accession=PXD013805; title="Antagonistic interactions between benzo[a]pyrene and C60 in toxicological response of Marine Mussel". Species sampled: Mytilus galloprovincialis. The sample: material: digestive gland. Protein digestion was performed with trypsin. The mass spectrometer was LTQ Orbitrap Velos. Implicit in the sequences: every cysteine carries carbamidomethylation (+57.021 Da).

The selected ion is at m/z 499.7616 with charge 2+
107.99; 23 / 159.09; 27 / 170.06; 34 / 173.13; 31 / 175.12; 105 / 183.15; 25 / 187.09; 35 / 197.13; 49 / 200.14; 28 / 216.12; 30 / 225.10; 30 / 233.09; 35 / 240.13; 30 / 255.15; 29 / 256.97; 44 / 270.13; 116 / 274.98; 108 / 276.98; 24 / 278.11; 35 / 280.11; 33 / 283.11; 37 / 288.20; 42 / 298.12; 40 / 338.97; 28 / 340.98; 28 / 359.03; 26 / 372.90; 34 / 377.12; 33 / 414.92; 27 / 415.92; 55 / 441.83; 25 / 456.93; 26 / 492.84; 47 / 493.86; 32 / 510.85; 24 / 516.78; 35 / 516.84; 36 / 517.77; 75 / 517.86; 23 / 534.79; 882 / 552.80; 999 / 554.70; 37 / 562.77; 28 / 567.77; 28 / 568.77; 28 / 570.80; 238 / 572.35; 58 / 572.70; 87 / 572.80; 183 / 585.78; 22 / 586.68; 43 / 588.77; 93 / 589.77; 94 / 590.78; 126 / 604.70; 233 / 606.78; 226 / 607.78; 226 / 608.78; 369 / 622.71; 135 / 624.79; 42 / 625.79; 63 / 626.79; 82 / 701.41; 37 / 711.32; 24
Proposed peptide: [Gln->pyro-Glu]-QWEGNILR [90%]
Molecular formula: C45H67N13O13 | Precursor error: +10.5 ppm | Bonds covered: 4 of 7 | Observed mass: 997.509 Da | Stretches of unproven order: Q1-W2, G4-I6
Peaks accounted for:
ion	m/z
a2+	270.13
y1+	175.12
y5+	572.35
y2+	288.20
b2+	298.12
y6+	701.41
b2-H2O+	280.11
W immonium	159.09
b6+	711.32